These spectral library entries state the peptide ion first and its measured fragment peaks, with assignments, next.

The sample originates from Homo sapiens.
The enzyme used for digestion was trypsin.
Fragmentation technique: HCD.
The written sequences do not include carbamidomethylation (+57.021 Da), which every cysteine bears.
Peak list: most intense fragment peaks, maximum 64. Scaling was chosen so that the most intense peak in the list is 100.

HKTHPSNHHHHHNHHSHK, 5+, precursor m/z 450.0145
<156.077, 24>
<225.098, 46>
<238.640, 28>
<239.113, 31>
<245.630, 33> y_4-H2O++
<248.151, 25> b_2-H2O
<252.637, 94> b_4++
<254.635, 22> y_4++
<258.098, 23>
<266.161, 67> b_2
<275.125, 64>
<284.171, 17> y_2
<305.173, 17>
<323.162, 23> y_5++
<331.188, 19>
<367.208, 28> b_3
<371.203, 27> y_3
<385.178, 19>
<394.173, 20>
<395.206, 26>
<427.695, 28>
<427.943, 26>
<430.866, 22>
<431.950, 29>
<432.196, 46>
<432.447, 37>
<436.195, 17> internal HPSN
<436.451, 34>
<436.701, 18>
<443.007, 24>
<443.208, 36>
<443.406, 23>
<443.608, 19>
<446.413, 54> p-H2O^5
<446.611, 100> p-NH3^5
<446.812, 94> p-NH3^5 isotope
<447.013, 62> p-NH3^5 2nd isotope
<447.212, 19> p-NH3^5 3rd isotope
<456.234, 23>
<470.231, 28> b_8++
<490.253, 24> y_4-H2O
<504.269, 49> b_4
<508.257, 34> y_4
<508.740, 17> y_8-NH3++
<517.242, 34> y_8++
<524.761, 26>
<525.989, 19>
<526.234, 28>
<530.244, 23> b_9-NH3++
<530.492, 27>
<530.743, 36>
<533.227, 17>
<535.247, 20>
<538.762, 20> b_9++
<539.255, 20>
<543.247, 18>
<543.579, 23>
<570.938, 19>
<575.599, 24>
<575.931, 29>
<581.599, 25> y_14+++
<581.933, 39> y_14+++ isotope
<585.777, 18> y_9++
<645.314, 22> y_5
Estimated confidence: very strong, 99%